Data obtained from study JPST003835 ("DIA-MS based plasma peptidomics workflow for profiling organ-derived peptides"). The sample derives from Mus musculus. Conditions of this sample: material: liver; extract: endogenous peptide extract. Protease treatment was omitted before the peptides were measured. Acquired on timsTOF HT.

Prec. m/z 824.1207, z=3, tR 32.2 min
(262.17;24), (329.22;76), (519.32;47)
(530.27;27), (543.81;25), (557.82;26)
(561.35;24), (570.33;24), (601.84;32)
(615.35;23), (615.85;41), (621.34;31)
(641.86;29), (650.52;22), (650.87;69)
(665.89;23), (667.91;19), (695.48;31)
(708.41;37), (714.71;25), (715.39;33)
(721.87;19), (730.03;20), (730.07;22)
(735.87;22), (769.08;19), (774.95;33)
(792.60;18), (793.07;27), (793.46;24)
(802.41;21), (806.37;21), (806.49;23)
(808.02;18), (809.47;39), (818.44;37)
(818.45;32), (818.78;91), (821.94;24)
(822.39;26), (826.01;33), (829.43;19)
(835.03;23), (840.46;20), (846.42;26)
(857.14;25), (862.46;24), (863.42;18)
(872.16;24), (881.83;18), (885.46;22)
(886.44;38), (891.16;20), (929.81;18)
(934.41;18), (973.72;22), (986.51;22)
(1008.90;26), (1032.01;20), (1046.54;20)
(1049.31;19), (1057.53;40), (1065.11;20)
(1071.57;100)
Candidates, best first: {"KTVPKTVDNFVALATGEKGFGYK": "90%"}
Mods: none
Theoretical neutral mass: 2469.3268 Da
Precursor error: +5.5 ppm
Explained intensity: 32%
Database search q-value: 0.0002
Organism: Mus musculus
Observed mass: 2469.340 Da
Order not shown by the fragments: K1-V3, P4-V11, G16-K23
Fragment assignments:
b3	329.22
b11++	615.35
y12++	621.34
b12-H2O++	641.86
b12++	650.87
y14-NH3++	735.87
b15++	793.46
p-NH3+++	818.44
p-NH3+++ 13C	818.78
y8	885.46
y9	986.51
y10	1057.53
y20++	1071.57